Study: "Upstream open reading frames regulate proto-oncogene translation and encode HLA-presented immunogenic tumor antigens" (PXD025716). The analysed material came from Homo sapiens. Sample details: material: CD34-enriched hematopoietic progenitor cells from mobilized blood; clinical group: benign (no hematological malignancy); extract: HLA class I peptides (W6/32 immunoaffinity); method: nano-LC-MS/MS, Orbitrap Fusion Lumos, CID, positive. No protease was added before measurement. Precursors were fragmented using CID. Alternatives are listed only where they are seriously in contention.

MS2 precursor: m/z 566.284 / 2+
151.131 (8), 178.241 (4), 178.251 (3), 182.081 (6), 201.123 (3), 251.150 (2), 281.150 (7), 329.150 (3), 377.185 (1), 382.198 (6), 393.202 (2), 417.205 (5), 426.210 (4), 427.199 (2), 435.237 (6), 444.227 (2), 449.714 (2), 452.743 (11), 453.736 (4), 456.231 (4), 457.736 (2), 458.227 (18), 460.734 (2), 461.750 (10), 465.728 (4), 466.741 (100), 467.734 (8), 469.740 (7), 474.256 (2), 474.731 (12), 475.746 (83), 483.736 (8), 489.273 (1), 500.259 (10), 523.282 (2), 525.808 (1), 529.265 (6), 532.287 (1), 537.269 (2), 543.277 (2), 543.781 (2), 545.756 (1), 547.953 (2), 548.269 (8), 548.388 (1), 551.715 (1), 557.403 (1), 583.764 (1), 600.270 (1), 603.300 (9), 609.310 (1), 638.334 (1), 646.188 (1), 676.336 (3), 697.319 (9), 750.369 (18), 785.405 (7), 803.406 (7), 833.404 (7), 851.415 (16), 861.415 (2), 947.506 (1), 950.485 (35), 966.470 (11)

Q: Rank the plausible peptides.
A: NRGQFFTVY
Confidence in the match: 0.99

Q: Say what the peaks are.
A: 182.081 [y1]; 201.123 [int TV]; 281.150 [y2]; 382.198 [y3]; 417.205 [b7-H2O^2]; 426.210 [b7^2]; 456.231 [b4]; 466.741 [b8-H2O^2]; 475.746 [b8^2]; 500.259 [y8-H2O^2]; 529.265 [y4]; 603.300 [b5]; 676.336 [y5]; 750.369 [b6]; 833.404 [b7-H2O]; 851.415 [b7]; 861.415 [y7]; 950.485 [b8]
Another precursor seems to contribute: SPHLPPSSYF, charge 2, m/z 566.28; its peaks: 329.150 [y2]; 435.237 [b4]; 532.287 [b5]; 600.270 [y5]; 697.319 [y6]; 803.406 [b8]; 966.470 [b9]